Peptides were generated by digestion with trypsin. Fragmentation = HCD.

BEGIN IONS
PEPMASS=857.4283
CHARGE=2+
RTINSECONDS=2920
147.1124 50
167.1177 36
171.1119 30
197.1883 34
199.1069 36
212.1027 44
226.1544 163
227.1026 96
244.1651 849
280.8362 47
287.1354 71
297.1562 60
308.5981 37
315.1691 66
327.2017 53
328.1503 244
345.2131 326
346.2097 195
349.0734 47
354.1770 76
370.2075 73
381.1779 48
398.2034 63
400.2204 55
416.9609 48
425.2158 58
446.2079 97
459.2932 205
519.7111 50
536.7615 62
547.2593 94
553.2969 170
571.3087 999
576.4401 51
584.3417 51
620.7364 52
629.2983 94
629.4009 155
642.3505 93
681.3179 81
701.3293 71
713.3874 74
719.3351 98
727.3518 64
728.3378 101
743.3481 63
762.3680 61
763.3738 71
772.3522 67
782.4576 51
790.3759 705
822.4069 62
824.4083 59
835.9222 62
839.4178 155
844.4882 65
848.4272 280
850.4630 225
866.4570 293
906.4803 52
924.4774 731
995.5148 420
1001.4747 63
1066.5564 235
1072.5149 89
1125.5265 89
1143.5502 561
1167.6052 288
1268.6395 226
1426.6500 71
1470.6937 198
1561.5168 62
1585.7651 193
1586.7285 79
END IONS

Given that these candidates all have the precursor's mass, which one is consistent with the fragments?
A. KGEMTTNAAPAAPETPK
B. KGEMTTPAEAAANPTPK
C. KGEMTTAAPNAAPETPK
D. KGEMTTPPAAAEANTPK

C fits best. Per candidate, the matched b and y ions number 18 for A, 11 for B, 22 for C and 11 for D.

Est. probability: 99%
Annotated peaks:
- y1, 147.1124
- internal TP-CO, 171.1119
- internal TP, 199.1069
- internal PN, 212.1027
- y2-H2O, 226.1544
- internal PE, 227.1026
- y2, 244.1651
- b3-H2O, 297.1562
- b3, 315.1691
- y3-H2O, 327.2017
- internal PET, 328.1503
- y3, 345.2131
- internal AAPN, 354.1770
- b4, 446.2079
- b11^2, 536.7615
- b5, 547.2593
- y5-H2O, 553.2969
- y5, 571.3087
- y6, 642.3505
- b7-H2O, 701.3293
- y7, 713.3874
- b7, 719.3351
- b8-H2O, 772.3522
- b8, 790.3759
- prec-H2O^2, 848.4272
- y9-H2O, 906.4803
- y9, 924.4774
- y10, 995.5148
- b10, 1001.4747
- y11, 1066.5564
- b11, 1072.5149
- b12-H2O, 1125.5265
- b12, 1143.5502
- y12, 1167.6052
- y13, 1268.6395
- b15, 1470.6937
- y16, 1585.7651